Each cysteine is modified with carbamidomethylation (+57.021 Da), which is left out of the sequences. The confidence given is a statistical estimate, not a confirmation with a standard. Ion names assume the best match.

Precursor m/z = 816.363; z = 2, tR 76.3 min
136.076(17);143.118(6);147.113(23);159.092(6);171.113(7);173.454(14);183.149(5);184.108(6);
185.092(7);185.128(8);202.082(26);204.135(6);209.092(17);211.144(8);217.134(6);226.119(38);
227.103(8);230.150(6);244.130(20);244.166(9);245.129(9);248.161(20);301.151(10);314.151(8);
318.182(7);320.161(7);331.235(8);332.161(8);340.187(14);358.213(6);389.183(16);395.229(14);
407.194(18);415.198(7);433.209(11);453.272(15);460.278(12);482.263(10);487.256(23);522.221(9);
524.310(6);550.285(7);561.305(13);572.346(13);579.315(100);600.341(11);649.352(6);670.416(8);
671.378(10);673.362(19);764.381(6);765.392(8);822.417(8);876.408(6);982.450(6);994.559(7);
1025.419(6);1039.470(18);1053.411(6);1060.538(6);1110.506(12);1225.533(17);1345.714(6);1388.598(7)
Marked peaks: y1 (147.113) | y2 (248.161) | y3 (395.229) | y4 (482.263) | y5 (579.315) | y6 (765.392) | y7 (822.417) | y8 (982.450) | y9 (1039.470) | y10 (1110.506) | y11 (1225.533) | y12 (1388.598) | b2 (244.130) | b3 (407.194) | b4 (522.221) | b9 (1053.411) | y2-H2O (230.150) | y5-H2O (561.305) | b2-H2O (226.119) | b2-NH3 (227.103) | b3-H2O (389.183) | a9 (1025.419) | int PS (185.092) | int PSF-H2O (314.151) | int PSF (332.161) | int PSFT (433.209) | immonium Y (136.076) | immonium W (159.092)
Candidate sequences:
- DKYDAGCGWPSFTK 99%
PTMs: only the fixed ones
Molecular formula: C73H102N18O23S
Theoretical neutral mass: 1630.7086 Da
Matched intensity: 56%
Bonds covered: 12 of 13
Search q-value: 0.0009
From protein: Multifunctional fusion protein (msrB, D5RDT2)
Species: Fusobacterium nucleatum
Observed mass: 1630.711 Da
Order taken from the database: D1-K2

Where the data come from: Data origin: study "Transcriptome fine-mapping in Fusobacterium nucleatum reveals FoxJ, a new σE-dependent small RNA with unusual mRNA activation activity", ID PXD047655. The material is from Fusobacterium nucleatum subsp. nucleatum ATCC 23726. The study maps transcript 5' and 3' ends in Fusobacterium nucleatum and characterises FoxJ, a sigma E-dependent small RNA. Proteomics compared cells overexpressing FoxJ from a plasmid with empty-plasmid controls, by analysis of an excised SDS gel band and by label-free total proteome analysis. Proteins were cut into peptides with trypsin. The peptide ions were fragmented by HCD; the mass spectrometer was Orbitrap Fusion.